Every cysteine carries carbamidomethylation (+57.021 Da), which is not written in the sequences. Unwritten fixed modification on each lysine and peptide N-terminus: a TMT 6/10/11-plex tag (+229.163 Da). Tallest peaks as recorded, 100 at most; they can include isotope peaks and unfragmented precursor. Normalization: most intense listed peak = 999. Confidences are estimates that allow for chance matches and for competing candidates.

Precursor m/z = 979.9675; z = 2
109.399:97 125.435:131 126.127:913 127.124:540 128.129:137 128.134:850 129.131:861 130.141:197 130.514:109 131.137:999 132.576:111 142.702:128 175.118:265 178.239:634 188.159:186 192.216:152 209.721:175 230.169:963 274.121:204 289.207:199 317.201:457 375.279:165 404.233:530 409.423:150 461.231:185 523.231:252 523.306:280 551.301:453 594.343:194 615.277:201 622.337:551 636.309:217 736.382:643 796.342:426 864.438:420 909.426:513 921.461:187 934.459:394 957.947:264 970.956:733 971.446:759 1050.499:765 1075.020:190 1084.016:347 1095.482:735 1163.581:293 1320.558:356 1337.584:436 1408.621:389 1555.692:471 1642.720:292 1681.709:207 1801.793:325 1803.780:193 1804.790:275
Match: SSFANQGEICLCTSR [high]
PTMs: only the fixed ones; Chemical formula: C77[13C]4H132N23[15N]O28S2; Calculated mass: 1957.9189 Da; Mass error: +0.8 ppm; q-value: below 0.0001; Protein: Aldehyde dehydrogenase domain-containing protein (ALDH8A1, A0ABI7X8L8); Location: 309-323; Measured neutral mass: 1957.920 Da; Residues the ladder does not order: C12-S14
Fragment ions:
mz,ion
175.12,y1
523.23,y4
636.31,y5
796.34,y6
909.43,y7
1095.48,y9
1337.58,y11
1408.62,y12
1555.69,y13
1642.72,y14
317.20,b1
404.23,b2
551.30,b3
622.34,b4
736.38,b5
864.44,b6
921.46,b7
1050.50,b8
1163.58,b9
1320.56,y11-NH3
289.21,a1
523.31,a3
594.34,a4
970.96,precursor-H2O++
971.45,precursor-NH3++
274.12,int. IC
230.17,tag ion
126.13,reporter ion
127.12,reporter ion
128.13,reporter ion
128.13,reporter ion
129.13,reporter ion
130.14,reporter ion
131.14,reporter ion

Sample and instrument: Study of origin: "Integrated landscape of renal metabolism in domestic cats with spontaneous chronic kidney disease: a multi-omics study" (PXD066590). Source organism: Felis catus. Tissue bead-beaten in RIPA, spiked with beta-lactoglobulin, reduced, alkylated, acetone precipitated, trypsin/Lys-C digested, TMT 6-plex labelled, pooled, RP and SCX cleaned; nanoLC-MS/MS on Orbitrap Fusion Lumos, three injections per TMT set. Recorded for this sample: material: kidney cortex. The peptides come from proteins digested with trypsin. Source instrument: Orbitrap Fusion Lumos.